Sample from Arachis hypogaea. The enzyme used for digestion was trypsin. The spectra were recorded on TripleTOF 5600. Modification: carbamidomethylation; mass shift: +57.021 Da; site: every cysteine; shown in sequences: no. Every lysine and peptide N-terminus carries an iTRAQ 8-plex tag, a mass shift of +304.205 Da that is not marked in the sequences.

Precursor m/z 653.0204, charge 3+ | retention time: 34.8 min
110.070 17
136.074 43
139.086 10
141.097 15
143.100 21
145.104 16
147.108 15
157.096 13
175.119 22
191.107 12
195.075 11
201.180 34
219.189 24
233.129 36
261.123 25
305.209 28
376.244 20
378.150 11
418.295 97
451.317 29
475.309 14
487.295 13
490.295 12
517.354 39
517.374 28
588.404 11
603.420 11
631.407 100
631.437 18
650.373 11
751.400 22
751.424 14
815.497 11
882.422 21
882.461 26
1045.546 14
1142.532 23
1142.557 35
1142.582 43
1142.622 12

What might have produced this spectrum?
  IVNPSPYMTYLQAR, 99%

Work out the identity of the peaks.
631.41: b3; 418.30: b1; 136.07: Y immonium; 233.13: int. PY-CO; 1142.56: y9; 517.37: b2; 882.46: y7; 261.12: int. PY; 751.40: y6; 175.12: y1; 487.30: y4; 603.42: a3; 815.50: b5; 650.37: y5

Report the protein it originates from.
anthranilate synthase (Ahy_B09g099660, A0A444XUC6), residues 333 to 346; number of other genes with the same peptide: 1.

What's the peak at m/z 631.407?
At m/z 631.407: b3, corresponding to the first 3 residues (IVN), charge 1+.

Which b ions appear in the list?
b1, b2, b3 and b5.